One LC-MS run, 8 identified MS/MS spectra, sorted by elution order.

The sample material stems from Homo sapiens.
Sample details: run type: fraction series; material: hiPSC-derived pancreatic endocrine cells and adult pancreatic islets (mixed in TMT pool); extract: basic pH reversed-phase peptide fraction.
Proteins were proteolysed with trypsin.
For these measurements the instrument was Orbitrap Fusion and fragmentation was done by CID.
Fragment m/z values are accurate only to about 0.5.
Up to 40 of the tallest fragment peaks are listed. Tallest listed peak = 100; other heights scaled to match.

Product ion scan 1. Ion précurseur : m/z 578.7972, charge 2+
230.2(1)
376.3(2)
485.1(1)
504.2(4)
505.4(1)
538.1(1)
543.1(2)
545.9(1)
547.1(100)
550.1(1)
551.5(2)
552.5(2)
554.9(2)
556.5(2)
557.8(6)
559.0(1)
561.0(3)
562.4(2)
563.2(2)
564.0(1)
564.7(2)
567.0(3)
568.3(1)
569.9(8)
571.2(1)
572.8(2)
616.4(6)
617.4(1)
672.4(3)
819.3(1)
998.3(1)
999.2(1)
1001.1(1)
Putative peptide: [+229.1629]-EALEM[+15.9949]YR
Confidence: 0.90
Calculated mass: 1155.5797 Da | Bond coverage: 2 of 6 | From protein: Diacylglycerol kinase zeta (DGKZ, Q13574) | Neutral mass: 1155.580 Da
Peak annotations: 543.1: b3 | 672.4: b4 | 569.9: precursor-H2O²⁺

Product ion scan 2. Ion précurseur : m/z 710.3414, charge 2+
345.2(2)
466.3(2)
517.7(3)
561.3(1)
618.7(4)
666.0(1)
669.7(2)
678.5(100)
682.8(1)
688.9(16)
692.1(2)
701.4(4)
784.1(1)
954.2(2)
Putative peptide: [+229.1629]-DGLM[+15.9949]YEQYR
Confidence: 0.90
Calculated mass: 1418.6703 Da | Bond coverage: 0 of 8 | From protein: Exocyst complex component 3 (EXOC3, O60645) | Neutral mass: 1418.668 Da
Peak annotations: 701.4: precursor-H2O²⁺

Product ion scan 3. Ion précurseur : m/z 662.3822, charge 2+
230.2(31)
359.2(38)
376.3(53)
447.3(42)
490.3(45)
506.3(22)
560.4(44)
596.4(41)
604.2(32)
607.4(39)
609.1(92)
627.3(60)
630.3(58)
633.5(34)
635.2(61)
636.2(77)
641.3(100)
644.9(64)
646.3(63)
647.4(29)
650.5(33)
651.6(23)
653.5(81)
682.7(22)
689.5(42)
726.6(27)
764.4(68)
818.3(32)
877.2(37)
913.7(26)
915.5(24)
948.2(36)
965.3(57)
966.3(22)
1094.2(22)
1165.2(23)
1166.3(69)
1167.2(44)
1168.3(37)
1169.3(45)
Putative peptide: [+229.1629]-EFEELAK[+229.1629]
Confidence: 0.99
Calculated mass: 1322.7488 Da | Bond coverage: 6 of 6 | From protein: G-protein coupled receptor-associated sorting protein 2 (GPRASP2, Q96D09) | Neutral mass: 1322.750 Da
Peak annotations: 376.3: y1 | 447.3: y2 | 560.4: y3 | 689.5: y4 | 818.3: y5 | 965.3: y6 | 359.2: b1 | 506.3: b2 | 635.2: b3 | 764.4: b4 | 877.2: b5 | 607.4: a3 | 653.5: precursor-H2O²⁺ | 966.3: y6 isotope

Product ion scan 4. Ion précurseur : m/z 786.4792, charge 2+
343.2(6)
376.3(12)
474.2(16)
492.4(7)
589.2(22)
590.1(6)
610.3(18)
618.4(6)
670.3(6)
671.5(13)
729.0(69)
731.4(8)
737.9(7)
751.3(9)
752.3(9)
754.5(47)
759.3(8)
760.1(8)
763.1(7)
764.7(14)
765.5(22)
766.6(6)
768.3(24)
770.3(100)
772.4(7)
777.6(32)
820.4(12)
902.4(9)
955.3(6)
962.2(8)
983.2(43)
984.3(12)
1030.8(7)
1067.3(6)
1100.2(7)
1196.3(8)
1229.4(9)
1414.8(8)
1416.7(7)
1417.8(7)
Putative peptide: [+229.1629]-LAQQGNLLEK[+229.1629]
Confidence: 0.90
Calculated mass: 1570.9448 Da | Bond coverage: 6 of 9 | From protein: AP-4 complex subunit epsilon-1 (AP4E1, Q9UPM8) | Neutral mass: 1570.944 Da
Peak annotations: 376.3: y1 | 618.4: y3 | 731.4: y4 | 902.4: y6 | 1229.4: y9 | 343.2: b1 | 670.3: b4 | 1067.3: b8 | 1196.3: b9 | 777.6: precursor-H2O²⁺

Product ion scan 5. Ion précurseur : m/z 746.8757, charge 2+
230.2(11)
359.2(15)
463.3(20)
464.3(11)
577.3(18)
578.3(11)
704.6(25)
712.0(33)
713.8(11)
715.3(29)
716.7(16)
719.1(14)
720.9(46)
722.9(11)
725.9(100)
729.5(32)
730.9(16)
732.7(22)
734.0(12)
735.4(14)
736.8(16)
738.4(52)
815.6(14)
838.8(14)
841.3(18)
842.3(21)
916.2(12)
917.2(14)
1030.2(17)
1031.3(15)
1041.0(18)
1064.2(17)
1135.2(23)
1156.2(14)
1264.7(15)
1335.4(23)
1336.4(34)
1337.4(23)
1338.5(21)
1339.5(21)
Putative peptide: [+229.1629]-EAFYTWQYR
Confidence: 0.90
Calculated mass: 1491.7350 Da | Bond coverage: 3 of 8 | From protein: WD repeat-containing protein 35 (WDR35, Q9P2L0) | Neutral mass: 1491.737 Da
Peak annotations: 359.2: b1 | 577.3: b3 | 841.3: b5 | 735.4: y5-H2O

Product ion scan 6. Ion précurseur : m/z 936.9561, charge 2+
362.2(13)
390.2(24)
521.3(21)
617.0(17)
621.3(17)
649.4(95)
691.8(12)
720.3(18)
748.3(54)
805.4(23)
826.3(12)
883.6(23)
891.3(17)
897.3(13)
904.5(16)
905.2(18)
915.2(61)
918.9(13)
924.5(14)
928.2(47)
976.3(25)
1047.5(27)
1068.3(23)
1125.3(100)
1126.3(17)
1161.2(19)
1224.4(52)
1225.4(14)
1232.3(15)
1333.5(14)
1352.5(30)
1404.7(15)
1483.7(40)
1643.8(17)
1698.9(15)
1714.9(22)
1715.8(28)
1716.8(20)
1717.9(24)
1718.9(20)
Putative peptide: [+229.1629]-C[+57.0215]MQVGGNANATAFFR
Confidence: 0.99
Calculated mass: 1871.8974 Da | Bond coverage: 12 of 14 | From protein: ADP-ribosylation factor GTPase-activating protein 2 (ARFGAP2, Q8N6H7) | Neutral mass: 1871.898 Da
Peak annotations: 826.3: y7 | 897.3: y8 | 1068.3: y10 | 1125.3: y11 | 1224.4: y12 | 1352.5: y13 | 1483.7: y14 | 390.2: b1 | 521.3: b2 | 649.4: b3 | 748.3: b4 | 805.4: b5 | 976.3: b7 | 1047.5: b8 | 1161.2: b9 | 1232.3: b10 | 1333.5: b11 | 1404.7: b12 | 1698.9: b14 | 362.2: a1 | 621.3: a3 | 720.3: a4 | 928.2: precursor-H2O²⁺ | 1126.3: y11 isotope | 1225.4: y12 isotope

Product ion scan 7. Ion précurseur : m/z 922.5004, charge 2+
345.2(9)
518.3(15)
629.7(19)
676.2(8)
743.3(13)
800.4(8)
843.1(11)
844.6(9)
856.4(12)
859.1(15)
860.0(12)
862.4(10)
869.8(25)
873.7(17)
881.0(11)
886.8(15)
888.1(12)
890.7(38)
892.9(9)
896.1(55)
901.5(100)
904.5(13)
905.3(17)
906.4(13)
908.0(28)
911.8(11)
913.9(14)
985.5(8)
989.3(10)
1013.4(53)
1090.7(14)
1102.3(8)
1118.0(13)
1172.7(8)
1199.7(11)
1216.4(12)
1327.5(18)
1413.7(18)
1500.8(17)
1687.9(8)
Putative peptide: [+229.1629]-DSPTILQQVDETLR
Confidence: 0.90
Calculated mass: 1842.9890 Da | Bond coverage: 4 of 13 | From protein: Protein OSCP1 (OSCP1, Q8WVF1) | Neutral mass: 1842.986 Da
Peak annotations: 518.3: y4 | 345.2: b1 | 743.3: b5 | 856.4: b6

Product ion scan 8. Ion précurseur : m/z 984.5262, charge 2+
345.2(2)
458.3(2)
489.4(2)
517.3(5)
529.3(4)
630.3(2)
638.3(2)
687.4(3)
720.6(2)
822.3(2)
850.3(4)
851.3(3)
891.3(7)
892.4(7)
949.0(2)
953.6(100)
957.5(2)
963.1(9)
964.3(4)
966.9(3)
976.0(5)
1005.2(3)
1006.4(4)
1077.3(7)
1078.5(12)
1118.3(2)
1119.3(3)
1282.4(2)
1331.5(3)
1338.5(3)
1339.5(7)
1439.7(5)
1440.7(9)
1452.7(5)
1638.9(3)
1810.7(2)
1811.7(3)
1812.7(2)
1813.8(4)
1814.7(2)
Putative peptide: [+229.1629]-TGELGYLNPGVFTQSR
Confidence: 0.90
Calculated mass: 1967.0315 Da | Bond coverage: 7 of 15 | From protein: Vitamin K-dependent gamma-carboxylase (GGCX, P38435) | Neutral mass: 1967.038 Da
Peak annotations: 638.3: y5 | 891.3: y8 | 1005.2: y9 | 1118.3: y10 | 1338.5: y12 | 517.3: b3 | 630.3: b4 | 687.4: b5 | 850.3: b6 | 963.1: b7 | 1077.3: b8 | 822.3: a6 | 964.3: b7 isotope